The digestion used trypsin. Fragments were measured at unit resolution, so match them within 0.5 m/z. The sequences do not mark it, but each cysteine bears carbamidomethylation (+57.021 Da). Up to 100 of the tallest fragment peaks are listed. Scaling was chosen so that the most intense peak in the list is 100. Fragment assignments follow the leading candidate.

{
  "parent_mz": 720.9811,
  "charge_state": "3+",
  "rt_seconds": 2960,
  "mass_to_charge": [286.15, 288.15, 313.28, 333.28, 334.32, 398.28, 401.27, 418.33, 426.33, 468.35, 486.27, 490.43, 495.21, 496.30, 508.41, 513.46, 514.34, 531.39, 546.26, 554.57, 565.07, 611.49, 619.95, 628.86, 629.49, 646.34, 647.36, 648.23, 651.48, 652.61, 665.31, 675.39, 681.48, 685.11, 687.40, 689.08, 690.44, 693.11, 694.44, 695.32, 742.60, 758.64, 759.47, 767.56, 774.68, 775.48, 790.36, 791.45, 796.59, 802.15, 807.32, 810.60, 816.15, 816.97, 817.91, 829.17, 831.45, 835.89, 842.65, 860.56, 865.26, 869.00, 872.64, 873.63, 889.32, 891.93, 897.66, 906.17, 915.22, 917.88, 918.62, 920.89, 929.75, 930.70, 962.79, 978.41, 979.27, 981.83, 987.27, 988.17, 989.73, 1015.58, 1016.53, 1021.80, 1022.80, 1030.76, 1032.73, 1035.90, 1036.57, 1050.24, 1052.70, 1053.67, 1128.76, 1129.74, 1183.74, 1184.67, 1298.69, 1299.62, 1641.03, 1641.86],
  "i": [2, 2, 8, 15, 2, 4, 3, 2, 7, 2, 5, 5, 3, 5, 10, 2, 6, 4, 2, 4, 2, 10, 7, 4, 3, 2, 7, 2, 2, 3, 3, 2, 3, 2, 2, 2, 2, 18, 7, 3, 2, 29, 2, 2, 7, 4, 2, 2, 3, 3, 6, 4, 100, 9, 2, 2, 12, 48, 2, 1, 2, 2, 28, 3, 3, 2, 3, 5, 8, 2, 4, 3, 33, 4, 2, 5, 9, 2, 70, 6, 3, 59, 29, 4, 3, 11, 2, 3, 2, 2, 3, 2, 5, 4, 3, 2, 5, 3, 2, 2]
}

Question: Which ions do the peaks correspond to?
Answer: 333.28 -> y2 +WK | 979.27 -> y7 | 490.43 -> y7 2+ | 554.57 -> y9 2+ +GA | 685.11 -> y11 2+ +FN | 758.64 -> y12 2+ +M[Oxidation] | 816.15 -> y13 2+ +D | 872.64 -> y14 2+ +L | 929.75 -> y15 2+ +N | 987.27 -> y16 2+ +D | 1030.76 -> y17 2+ +S | 531.39 -> b5 | 646.34 -> b6 +D | 915.22 -> b16 2+ | 401.27 -> b4-NH3 | 514.34 -> b5-NH3 | 1036.57 -> b9-H2O | 611.49 -> y4 or y10 2+

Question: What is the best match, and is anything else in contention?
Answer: TSDNLDM[Oxidation]FNGAPDRYDWK (99%)

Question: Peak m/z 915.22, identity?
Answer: At m/z 915.22 the ion is b16 2+, which denotes the first 16 residues (TSDNLDMFNGAPDRYD), charge 2+.

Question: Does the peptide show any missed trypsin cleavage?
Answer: Uncut after R14; total 1.

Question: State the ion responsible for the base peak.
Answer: Ion y13 2+ is the peak at m/z 816.15: the last 13 residues (DMFNGAPDRYDWK), charge 2+.

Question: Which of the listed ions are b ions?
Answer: b5, b6 and b16.